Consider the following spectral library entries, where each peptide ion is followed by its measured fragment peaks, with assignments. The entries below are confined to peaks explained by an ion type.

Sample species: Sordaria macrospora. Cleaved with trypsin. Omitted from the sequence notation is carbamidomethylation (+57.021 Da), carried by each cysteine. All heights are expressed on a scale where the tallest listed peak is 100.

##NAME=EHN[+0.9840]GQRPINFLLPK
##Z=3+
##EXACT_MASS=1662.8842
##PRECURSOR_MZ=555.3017
ProductMz,Relative intensity [%],assignment
120.081,21.0,Imm-F
129.102,26.8,y1-H2O
130.086,6.5,y1-NH3
147.113,20.1,y1
226.155,24.3,y2-H2O
244.166,100.0,y2
249.098,29.2,b2-H2O
267.109,21.8,b2
357.251,4.7,y3
364.125,10.4,b3-H2O
524.253,8.7,b9 2+
549.299,5.7,precursor-H2O 3+
641.885,7.4,y11 2+
645.321,4.7,b11-H2O 2+
654.329,8.1,b11 2+
699.402,10.7,y12 2+
705.304,6.9,b6-H2O
915.442,6.7,b8-H2O
1029.486,59.2,b9-H2O
1176.556,58.8,b10-H2O
1194.572,39.7,b10
1289.631,7.9,b11-H2O
P(correct): 99%

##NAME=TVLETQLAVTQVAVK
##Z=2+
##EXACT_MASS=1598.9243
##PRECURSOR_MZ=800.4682
ProductMz,Relative intensity [%],assignment
129.102,7.4,y1-H2O
147.113,11.1,y1
173.128,57.6,a2
185.128,7.4,internal LA
201.123,70.8,b2
215.138,10.7,internal LE-CO
230.114,14.0,internal TQ
243.134,27.0,internal LE
246.181,8.3,y2
314.207,21.0,b3
317.219,18.6,y3
326.171,8.3,internal LET-H2O
343.196,6.5,internal TQL
344.181,8.0,internal LET
400.218,7.1,internal AVTQ
416.289,10.9,y4
443.252,11.2,b4
472.239,6.4,internal LETQ
526.285,7.8,b5-H2O
544.343,6.9,y5
645.393,40.4,y6
654.344,7.1,b6-H2O
744.461,43.9,y7
767.426,5.9,b7-H2O
815.497,100.0,y8
928.581,69.0,y9
1056.640,31.4,y10
1157.685,51.6,y11
1286.731,30.9,y12
P(correct): 99%

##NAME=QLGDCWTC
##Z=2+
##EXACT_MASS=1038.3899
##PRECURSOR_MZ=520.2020
ProductMz,Relative intensity [%],assignment
74.060,8.2,Imm-T
84.045,3.0,Imm-Q-NH3
86.097,5.6,Imm-L/I
101.071,2.5,a1
133.043,25.0,Imm-C(cam)
159.092,13.7,Imm-W
179.048,100.0,y1
214.155,6.5,a2
224.139,3.2,b2-H2O
225.123,6.8,b2-NH3
242.149,2.5,b2
262.085,5.3,y2-H2O
276.063,3.0,internal DC
280.096,30.5,y2
333.085,7.6,internal GDC
347.118,3.6,internal CW
396.188,9.1,b4-H2O
397.172,8.6,b4-NH3
414.198,7.8,b4
448.167,2.7,y3-H2O
511.192,1.8,precursor-H2O 2+
556.219,4.1,b5-H2O
557.200,2.8,b5-NH3
574.227,3.5,b5
P(correct): 99%

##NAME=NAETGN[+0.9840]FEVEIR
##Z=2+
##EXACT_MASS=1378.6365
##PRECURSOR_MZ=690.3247
ProductMz,Relative intensity [%],assignment
102.055,20.1,Imm-E
120.081,8.6,Imm-F
141.066,12.1,internal TG-H2O
158.092,58.0,a2
159.077,4.3,internal TG
169.061,16.4,b2-NH3
175.119,16.8,y1
186.087,66.7,b2
201.087,6.1,internal AE
288.202,28.0,y2
297.120,4.3,b3-H2O
298.103,13.5,b3-NH3
315.129,35.4,b3
398.165,2.4,b4-H2O
399.151,2.4,b4-NH3
416.178,5.3,b4
417.245,21.2,y3
516.314,24.0,y4
627.350,2.7,y5-H2O
645.356,45.2,y5
792.425,72.3,y6
907.450,48.3,y7
946.463,5.1,y8-H2O
964.472,83.8,y8
1047.513,2.8,y9-H2O
1065.523,100.0,y9
1176.547,13.3,y10-H2O
1194.558,39.1,y10
P(correct): 99%